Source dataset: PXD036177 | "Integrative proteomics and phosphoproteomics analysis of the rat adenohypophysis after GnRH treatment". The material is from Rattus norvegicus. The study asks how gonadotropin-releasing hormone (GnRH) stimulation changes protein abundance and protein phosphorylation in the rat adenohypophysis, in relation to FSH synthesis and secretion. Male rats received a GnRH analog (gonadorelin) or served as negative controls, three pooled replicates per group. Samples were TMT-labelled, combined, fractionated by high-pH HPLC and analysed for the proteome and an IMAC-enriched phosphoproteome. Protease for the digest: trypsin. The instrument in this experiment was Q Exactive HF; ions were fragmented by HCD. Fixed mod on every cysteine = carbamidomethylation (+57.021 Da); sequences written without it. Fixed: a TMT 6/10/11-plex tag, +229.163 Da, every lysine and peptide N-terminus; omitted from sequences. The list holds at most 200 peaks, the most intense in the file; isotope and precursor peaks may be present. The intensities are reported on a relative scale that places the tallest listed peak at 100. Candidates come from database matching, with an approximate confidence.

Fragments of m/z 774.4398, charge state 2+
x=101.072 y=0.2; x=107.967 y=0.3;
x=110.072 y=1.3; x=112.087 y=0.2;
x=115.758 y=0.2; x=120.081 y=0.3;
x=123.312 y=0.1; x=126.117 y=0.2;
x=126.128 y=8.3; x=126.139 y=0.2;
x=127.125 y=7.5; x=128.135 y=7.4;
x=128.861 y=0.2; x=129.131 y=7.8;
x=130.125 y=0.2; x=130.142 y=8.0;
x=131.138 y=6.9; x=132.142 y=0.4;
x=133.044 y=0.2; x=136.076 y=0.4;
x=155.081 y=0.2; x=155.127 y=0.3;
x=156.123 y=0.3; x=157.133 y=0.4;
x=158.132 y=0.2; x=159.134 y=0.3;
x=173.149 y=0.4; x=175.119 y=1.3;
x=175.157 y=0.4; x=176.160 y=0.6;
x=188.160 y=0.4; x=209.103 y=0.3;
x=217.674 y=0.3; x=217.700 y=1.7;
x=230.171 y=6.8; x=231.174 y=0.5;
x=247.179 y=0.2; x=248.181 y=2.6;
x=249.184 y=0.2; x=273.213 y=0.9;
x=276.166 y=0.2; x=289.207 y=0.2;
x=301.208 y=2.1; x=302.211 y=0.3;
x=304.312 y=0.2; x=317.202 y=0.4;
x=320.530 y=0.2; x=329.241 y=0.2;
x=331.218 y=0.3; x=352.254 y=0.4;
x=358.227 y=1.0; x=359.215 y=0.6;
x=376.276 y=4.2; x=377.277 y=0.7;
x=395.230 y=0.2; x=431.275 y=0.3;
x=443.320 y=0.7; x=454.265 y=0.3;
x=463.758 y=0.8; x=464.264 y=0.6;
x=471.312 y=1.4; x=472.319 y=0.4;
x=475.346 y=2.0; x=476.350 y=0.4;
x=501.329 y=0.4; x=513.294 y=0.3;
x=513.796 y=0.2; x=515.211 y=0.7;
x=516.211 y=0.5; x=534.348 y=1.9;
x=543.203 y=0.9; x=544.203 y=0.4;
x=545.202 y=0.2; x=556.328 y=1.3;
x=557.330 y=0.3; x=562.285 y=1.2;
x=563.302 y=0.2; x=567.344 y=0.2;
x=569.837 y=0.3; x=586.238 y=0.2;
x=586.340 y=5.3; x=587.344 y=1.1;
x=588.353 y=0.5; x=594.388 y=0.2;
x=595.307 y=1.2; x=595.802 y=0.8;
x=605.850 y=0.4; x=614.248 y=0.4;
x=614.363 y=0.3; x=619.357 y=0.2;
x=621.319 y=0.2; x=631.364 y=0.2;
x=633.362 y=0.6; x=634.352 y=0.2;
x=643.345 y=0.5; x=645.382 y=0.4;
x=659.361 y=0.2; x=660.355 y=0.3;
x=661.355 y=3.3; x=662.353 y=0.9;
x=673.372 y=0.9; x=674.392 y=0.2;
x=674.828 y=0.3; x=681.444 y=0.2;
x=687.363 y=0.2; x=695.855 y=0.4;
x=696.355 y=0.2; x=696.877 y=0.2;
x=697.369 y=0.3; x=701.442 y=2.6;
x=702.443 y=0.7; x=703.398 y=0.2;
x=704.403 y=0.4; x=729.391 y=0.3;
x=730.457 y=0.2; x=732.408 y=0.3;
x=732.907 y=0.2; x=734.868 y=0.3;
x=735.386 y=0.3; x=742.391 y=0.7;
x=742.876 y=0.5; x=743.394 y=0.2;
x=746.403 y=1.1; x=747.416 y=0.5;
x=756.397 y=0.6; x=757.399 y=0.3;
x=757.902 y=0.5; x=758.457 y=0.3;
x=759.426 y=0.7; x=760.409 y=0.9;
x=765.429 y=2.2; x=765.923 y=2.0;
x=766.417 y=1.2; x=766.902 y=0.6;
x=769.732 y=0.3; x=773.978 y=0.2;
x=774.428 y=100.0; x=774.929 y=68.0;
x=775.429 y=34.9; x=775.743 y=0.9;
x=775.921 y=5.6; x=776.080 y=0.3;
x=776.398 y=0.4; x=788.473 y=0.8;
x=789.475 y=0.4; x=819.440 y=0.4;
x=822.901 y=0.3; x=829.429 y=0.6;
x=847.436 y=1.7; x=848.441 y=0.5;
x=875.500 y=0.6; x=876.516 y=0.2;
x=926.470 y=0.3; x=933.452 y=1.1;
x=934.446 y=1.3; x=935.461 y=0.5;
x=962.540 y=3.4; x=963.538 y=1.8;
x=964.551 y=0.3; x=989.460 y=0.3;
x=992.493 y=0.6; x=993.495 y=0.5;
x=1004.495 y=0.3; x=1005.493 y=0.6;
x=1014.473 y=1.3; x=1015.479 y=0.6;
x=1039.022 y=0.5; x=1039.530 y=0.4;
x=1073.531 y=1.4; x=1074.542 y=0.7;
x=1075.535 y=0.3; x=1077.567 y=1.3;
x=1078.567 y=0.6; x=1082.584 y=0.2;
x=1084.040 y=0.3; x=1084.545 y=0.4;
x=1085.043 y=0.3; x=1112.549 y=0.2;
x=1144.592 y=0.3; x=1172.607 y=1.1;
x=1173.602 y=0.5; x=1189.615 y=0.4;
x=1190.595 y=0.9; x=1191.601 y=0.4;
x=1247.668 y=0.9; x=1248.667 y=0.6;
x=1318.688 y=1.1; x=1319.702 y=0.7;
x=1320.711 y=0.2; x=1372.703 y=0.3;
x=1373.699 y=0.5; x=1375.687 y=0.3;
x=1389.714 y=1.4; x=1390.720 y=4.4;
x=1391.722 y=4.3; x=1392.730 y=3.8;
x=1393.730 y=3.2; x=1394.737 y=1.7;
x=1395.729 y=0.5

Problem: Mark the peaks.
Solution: y1 376.276, y2 475.346, y4 701.442, y5 788.473, y6 875.500, y7 962.540, y8 1077.567, y10 1247.668, b1 301.208, b2 358.227, b3 471.312, b4 586.340, b5 673.372, b6 760.409, b7 847.436, b9 1073.531, b10 1172.607, b6-H2O 742.391, b7-H2O 829.429, b8-H2O 926.470, a1 273.213, a3 443.320, a5 645.382, a6 732.408, a7 819.440, p-H2O++ 765.429, tag ion 230.171, reporter ion 126.117, reporter ion 126.128, reporter ion 127.125, reporter ion 128.135, reporter ion 129.131, reporter ion 130.142, reporter ion 131.138, reporter ion M+1 132.142, tag ion M+1 231.174, b1 M+1 302.211, y1 M+1 377.277, b3 M+1 472.319, y2 M+1 476.350, b4 M+1 587.344, y4 M+1 702.443, b6-H2O M+1 743.394, y5 M+1 789.475, b7 M+1 848.441, y7 M+1 963.538, b9 M+1 1074.542, y8 M+1 1078.567, b10 M+1 1173.602, y10 M+1 1248.667

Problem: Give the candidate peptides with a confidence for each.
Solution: AGIDSSSPEVK
ID confidence: very high, 99%

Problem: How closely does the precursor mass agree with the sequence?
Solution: Calculation gives m/z 774.4377, hence an error of +2.7 ppm.

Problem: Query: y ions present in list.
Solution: y1, y2, y4, y5, y6, y7, y8 and y10.